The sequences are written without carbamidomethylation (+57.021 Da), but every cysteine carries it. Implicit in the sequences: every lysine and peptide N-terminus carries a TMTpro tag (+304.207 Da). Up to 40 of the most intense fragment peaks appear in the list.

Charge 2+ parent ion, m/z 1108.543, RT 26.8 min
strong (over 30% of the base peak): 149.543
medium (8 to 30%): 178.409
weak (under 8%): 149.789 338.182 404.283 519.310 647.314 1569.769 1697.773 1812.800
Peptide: VDSAATSGYEIGNPPDYR
Posterior probability: 0.60
Other candidates: something unlisted, probability 0.40
Observed mass: 2215.071 Da
Fragment matches: 338.182 = y(2); 404.283 = b(1); 519.310 = b(2); 647.314 = y(5); 1569.769 = b(13); 1697.773 = y(16); 1812.800 = y(17)

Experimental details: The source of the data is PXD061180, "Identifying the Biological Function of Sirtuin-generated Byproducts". Taxonomy: Homo sapiens. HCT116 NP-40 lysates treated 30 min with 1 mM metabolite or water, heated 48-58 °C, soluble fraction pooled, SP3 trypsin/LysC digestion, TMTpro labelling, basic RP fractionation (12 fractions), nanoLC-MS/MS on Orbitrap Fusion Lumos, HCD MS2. Recorded for this sample: strain: HCT116; material: cell lysate; extract: soluble fraction after 48-58 °C heat gradient; multiplexed treatments: water control, O-acetyl-ADP-ribose, ADP-ribose, nicotinamide, NAD, AMP (1 mM each). Digested with trypsin. MS instrument: Orbitrap Fusion Lumos | fragmentation: HCD.